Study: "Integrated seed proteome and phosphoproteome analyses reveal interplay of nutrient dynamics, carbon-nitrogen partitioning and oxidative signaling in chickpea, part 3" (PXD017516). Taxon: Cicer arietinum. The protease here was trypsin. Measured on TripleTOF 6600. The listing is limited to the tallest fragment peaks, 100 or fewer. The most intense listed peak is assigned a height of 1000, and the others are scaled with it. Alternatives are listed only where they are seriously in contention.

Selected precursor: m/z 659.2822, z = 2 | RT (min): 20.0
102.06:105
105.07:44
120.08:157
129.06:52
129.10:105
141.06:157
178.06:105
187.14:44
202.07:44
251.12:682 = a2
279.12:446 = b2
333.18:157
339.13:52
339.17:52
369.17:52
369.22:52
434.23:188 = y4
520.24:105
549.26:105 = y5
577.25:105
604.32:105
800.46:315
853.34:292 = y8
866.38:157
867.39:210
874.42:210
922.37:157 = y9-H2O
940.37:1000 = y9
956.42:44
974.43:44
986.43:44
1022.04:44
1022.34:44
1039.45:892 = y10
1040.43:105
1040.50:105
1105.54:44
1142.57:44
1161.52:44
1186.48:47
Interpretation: MFVSGSC(+57.02)DSTAR 90%
Modifications: carbamidomethylation on C7; Formula: C52H84N16O20S2; Backbone bonds with an ion: 5 of 11; Source protein: Guanine nucleotide-binding protein subunit beta-2 (LOC101495136, A0A1S2Y7U3); Position in protein: 219-230